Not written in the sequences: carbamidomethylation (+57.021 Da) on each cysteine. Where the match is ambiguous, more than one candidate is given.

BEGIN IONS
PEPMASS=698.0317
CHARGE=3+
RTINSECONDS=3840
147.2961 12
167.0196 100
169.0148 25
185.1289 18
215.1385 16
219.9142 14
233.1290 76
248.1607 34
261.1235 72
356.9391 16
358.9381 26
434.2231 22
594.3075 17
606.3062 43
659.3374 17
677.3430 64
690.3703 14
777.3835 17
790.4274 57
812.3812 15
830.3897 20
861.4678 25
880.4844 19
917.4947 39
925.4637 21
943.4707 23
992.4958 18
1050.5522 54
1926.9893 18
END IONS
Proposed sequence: AM[Oxidation]LM[Oxidation]HLTLVPYIATAGETK (90%)
Modifications: oxidation on M2 and oxidation on M4
Chemical formula: C93H154N22O28S2
Calculated monoisotopic mass: 2091.0744 Da
Share of listed intensity explained: 61%
Bond coverage: 8 of 18
Precursor neutral mass: 2091.073 Da
Identified fragments:
int. M[Oxidation]L-28 233.1290
int. M[Oxidation]L 261.1235
y7 677.3430
y8 790.4274
y10 1050.5522
y6 606.3062
y2 248.1607
b8 943.4707
y4 434.2231
b8-18 925.4637
b7 830.3897
int. IA 185.1289
y7-18 659.3374
int. LT 215.1385
b7-18 812.3812

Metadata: Cleavage enzyme: trypsin. MS2 spectra: HCD, acquired on Q Exactive.